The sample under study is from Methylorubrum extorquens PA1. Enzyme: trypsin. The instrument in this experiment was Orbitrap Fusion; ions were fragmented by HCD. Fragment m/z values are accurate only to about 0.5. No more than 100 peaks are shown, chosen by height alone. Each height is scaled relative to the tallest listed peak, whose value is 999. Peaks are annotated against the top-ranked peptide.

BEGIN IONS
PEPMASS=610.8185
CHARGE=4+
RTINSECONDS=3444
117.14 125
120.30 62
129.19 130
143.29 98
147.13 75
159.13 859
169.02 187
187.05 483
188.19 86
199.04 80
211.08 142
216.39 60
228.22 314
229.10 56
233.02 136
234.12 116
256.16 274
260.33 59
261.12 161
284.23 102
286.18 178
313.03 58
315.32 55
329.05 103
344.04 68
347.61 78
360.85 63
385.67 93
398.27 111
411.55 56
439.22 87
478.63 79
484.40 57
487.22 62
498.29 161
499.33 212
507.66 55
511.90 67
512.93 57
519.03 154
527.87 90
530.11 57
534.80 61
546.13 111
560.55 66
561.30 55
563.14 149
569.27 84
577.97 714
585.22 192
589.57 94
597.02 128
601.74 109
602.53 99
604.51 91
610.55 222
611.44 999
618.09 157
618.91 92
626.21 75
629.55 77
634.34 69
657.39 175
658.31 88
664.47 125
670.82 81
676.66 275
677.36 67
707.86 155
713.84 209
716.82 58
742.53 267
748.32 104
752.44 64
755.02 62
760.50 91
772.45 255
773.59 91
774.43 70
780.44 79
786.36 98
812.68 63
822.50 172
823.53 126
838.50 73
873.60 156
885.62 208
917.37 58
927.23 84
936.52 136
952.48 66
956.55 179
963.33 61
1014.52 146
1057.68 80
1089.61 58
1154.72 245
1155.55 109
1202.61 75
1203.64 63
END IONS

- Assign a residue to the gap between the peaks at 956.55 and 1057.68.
  It works out to 101.13, which fits threonine (T) (residue mass 101.05).

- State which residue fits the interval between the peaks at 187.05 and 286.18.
  Spacing 99.13 -> valine (V), residue mass 99.07.

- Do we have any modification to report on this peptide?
  Negative.

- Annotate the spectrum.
  147.13: y1 +K; 499.33: y4 +HQS; 657.39: y6 +SA; 772.45: y7 +D; 885.62: y8 +L; 956.55: y9 +A; 1057.68: y10 +T; 1154.72: y11 +P; 577.97: y11++; 634.34: y12++ +L; 676.66: y19+++; 187.05: b2 +SV; 286.18: b3 +V; 129.19: y1-H2O; 498.29: b5-NH3; 927.23: b18-H2O++; 159.13: a2; 658.31: y6 13C; 773.59: y7 13C; 1155.55: y11 13C

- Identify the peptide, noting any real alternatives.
  SVVQTGDMKLNLPTALDSAHQSK
How sure: near certain, 99%
Runners-up: none in contention

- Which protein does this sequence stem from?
  DUF305 domain-containing protein (BK022_13360, A0A1S1P4R1), residues 91 to 113.

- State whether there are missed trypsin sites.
  1: after K9.